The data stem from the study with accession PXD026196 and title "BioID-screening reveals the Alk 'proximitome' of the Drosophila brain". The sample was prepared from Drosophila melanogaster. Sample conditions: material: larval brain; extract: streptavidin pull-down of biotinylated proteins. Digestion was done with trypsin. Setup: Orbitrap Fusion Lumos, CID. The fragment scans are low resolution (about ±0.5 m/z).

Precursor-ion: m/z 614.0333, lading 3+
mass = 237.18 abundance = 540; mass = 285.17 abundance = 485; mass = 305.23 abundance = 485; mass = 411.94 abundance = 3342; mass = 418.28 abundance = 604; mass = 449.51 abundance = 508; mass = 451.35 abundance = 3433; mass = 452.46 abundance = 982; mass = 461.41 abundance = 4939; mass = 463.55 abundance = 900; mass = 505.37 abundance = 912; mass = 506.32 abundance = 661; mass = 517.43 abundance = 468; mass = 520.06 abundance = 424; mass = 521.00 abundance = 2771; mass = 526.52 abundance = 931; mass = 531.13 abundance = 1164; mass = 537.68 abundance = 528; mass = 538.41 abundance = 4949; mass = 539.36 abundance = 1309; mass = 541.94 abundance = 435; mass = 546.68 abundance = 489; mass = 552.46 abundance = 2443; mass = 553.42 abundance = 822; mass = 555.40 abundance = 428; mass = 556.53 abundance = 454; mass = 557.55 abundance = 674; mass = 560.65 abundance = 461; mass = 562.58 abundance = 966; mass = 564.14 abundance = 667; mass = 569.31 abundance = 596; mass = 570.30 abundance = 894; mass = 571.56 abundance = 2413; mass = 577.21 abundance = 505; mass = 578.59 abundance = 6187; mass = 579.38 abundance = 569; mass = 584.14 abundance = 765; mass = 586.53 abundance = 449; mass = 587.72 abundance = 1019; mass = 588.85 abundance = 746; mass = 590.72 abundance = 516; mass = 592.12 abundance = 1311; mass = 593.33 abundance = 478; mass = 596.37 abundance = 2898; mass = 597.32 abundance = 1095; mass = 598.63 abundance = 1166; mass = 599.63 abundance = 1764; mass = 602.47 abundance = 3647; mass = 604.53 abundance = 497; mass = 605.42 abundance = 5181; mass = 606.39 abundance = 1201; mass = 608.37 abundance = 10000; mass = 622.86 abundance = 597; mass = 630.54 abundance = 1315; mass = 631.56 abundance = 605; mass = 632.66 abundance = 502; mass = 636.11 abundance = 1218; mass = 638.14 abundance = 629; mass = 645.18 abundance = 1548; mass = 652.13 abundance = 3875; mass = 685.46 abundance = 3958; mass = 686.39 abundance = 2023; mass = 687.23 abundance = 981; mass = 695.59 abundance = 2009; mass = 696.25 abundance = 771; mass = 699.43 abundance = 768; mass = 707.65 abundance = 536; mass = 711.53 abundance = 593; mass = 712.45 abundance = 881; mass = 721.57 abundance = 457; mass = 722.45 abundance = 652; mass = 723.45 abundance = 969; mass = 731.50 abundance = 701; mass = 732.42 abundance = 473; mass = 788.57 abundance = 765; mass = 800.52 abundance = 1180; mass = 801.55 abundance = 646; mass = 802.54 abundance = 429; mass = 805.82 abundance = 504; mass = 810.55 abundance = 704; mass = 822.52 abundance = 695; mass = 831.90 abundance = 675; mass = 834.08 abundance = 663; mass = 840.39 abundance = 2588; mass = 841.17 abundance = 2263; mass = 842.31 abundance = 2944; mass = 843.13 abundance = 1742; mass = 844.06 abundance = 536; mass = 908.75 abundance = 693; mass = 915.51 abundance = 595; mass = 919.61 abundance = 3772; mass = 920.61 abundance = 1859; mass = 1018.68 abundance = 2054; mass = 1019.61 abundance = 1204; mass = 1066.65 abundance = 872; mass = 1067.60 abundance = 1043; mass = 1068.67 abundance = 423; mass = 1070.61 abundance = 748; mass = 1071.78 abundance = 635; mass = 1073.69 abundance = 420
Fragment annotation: 451.35 y1; 538.41 y2; 685.46 y3; 822.52 y4; 411.94 y4^2+; 461.41 y5^2+; 562.58 y7^2+; 418.28 b1; 630.54 b3; 919.61 b6; 1018.68 b7; 578.59 b8^2+; 652.13 b9^2+; 695.59 b10^2+; 602.47 a3; 608.37 precursor-18^3+; 452.46 y1 M+1; 539.36 y2 M+1; 631.56 b3 M+1; 686.39 y3 M+1; 920.61 b6 M+1; 1019.61 b7 M+1
Peptide call: [TMTpro]-LIVSSDVHFSK[TMTpro] [99%]
Molecular formula: C72[13C]14H140N16[15N]4O23
Monoisotopic mass: 1839.0751 Da
Precursor error: +1.6 ppm
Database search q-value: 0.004
From protein: Large ribosomal subunit protein eL22 (RpL22, P50887)
Organism: Drosophila melanogaster
Neutral mass: 1839.078 Da